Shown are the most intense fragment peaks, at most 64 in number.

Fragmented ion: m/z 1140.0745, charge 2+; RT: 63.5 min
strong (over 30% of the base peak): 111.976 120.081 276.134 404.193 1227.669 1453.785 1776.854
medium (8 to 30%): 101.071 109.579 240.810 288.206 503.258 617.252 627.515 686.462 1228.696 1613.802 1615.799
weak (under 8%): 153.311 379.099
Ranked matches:
#1 FQQVYC(cam)PEPTVEDTIAILR [probable]
Modified residues: carbamidomethylation on C6
Calculated monoisotopic mass: 2278.1304 Da
Cleavages seen: 7 of 18
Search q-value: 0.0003
Measured neutral mass: 2278.134 Da
Interpreted peaks: 288.206 [y_2] | 686.462 [y_6] | 1453.785 [y_13] | 1613.802 [y_14] | 1776.854 [y_15] | 276.134 [b_2] | 404.193 [b_3] | 503.258 [b_4] | 101.071 [Q immonium] | 120.081 [F immonium]

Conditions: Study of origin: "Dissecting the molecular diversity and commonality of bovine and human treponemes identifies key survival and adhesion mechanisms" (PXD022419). Conditions of this sample: organism: Treponema pedis; material: cell pellet. Enzyme used for proteolysis: trypsin. Note that the instrument was Q Exactive.